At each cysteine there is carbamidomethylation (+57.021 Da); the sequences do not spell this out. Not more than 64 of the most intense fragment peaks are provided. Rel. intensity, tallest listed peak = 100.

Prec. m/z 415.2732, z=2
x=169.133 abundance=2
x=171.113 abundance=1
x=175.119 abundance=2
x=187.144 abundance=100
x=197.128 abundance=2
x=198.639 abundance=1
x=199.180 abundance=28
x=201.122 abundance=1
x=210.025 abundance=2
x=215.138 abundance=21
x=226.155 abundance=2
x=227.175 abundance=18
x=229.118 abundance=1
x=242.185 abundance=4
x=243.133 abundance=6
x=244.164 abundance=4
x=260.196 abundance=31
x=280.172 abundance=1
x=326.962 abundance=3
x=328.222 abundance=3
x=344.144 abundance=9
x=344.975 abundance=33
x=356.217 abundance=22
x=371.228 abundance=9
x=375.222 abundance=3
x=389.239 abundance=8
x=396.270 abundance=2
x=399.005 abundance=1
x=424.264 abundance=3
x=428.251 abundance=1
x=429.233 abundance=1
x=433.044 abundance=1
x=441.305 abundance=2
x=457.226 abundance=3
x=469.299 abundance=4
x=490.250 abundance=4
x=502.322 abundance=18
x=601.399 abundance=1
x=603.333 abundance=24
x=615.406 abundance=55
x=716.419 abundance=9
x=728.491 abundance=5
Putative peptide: TLILEIK
Chance of being right: 50%
Alternatives: TILLEIK (prob. 50%)
The I/L forms fit the peaks equally well.
Peaks accounted for, assuming the first: 260.20 y2+ +IK, 389.24 y3+ +E, 502.32 y4+ +L, 615.41 y5+ +I, 728.49 y6+ +L, 215.14 b2+ +TL, 328.22 b3+ +I, 441.31 b4+ +L, 242.19 y2-H2O+, 371.23 y3-H2O+, 197.13 b2-H2O+, 187.14 a2+, 199.18 int LI-CO, 227.18 int LI, 243.13 int LE, 356.22 int ILE, 469.30 int LILE

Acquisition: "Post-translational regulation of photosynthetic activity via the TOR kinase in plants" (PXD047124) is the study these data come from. The sample was sourced from Nicotiana benthamiana. Sample conditions: material: leaf; treatment: biotin labelling; time: 30 min; extract: streptavidin enrichment of biotinylated proteins. Peptides were generated by digestion with trypsin. Fragmentation by HCD; spectra measured on Q Exactive.